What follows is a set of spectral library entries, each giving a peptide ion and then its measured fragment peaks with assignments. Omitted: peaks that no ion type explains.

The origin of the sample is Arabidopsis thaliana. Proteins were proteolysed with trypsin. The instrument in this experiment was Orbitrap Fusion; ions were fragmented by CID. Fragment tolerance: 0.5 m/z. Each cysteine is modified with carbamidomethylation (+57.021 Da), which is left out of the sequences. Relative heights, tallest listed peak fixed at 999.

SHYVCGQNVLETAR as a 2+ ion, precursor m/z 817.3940
• 347.3,279 = y3
• 370.1,226 = b3-H2O
• 388.2,493 = b3
• 476.4,203 = y4
• 487.2,351 = b4
• 589.4,264 = y5
• 686.3,517 = b6-H2O
• 688.3,164 = y6
• 773.9,169 = y13++
• 808.4,999 = p-H2O++
• 930.6,197 = y8
• 987.6,418 = y9
• 988.5,148 = y9 isotope
• 1147.6,784 = y10
• 1246.7,963 = y11
• 1247.6,160 = y11 isotope
• 1287.5,339 = b11
• 1409.7,625 = y12
Match confidence: almost certain

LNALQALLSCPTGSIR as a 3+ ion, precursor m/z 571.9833
• 375.3,70 = y3
• 419.3,250 = b8++
• 432.2,132 = y4
• 439.3,257 = y8++
• 462.9,102 = b9++
• 495.7,535 = y9++
• 533.2,105 = y5
• 540.4,69 = b5
• 543.0,129 = b10++
• 552.3,207 = y10++
• 587.8,270 = y11++
• 611.3,276 = b6
• 630.4,999 = y6
• 631.4,119 = y6 isotope
• 651.9,104 = y12++
• 670.6,67 = b13++
• 724.5,456 = b7
• 837.5,290 = b8
• 877.5,100 = y8
• 924.6,70 = b9
Match confidence: almost certain